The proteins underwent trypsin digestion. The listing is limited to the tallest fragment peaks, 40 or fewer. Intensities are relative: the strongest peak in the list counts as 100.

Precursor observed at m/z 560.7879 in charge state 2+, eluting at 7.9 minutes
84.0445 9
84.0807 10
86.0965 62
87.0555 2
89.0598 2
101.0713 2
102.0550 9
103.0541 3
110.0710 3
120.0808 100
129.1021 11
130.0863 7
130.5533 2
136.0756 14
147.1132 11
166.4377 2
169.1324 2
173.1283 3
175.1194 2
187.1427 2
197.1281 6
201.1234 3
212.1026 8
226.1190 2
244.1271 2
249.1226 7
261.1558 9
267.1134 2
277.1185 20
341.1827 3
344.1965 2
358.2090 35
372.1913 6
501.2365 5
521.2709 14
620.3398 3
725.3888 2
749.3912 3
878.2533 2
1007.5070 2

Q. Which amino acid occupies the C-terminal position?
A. That is lysine (K).

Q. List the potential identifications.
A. (-17.03)-QLFEVYPNK (prob. 99%)

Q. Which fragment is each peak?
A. immonium F 120.0808, immonium L/I 86.0965, y(3) 358.2090, int(FE) 277.1185, immonium Y 136.0756, y(4) 521.2709, y(1) 147.1132, y(1)-H2O 129.1021, immonium K-NH3 84.0807, immonium E 102.0550, a(1) 84.0445, y(2) 261.1558, int(PN) 212.1026, int(FE-CO) 249.1226, y(1)-NH3 130.0863, a(2) 197.1281, b(3) 372.1913, b(4) 501.2365, y(5) 620.3398, y(6) 749.3912, y(3)-NH3 341.1827, a(3) 344.1965, immonium N 87.0555, immonium Q 101.0713, y(2)-NH3 244.1271

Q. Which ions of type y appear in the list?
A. y1, y2, y3, y4, y5 and y6.

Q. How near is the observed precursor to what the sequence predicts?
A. We calculate m/z 560.7873, so the error is +1.1 ppm.

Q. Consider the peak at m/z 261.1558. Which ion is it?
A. Assignment for m/z 261.1558: y(2), i.e. the last 2 residues (NK), charge 1+.

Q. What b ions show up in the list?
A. b3 and b4.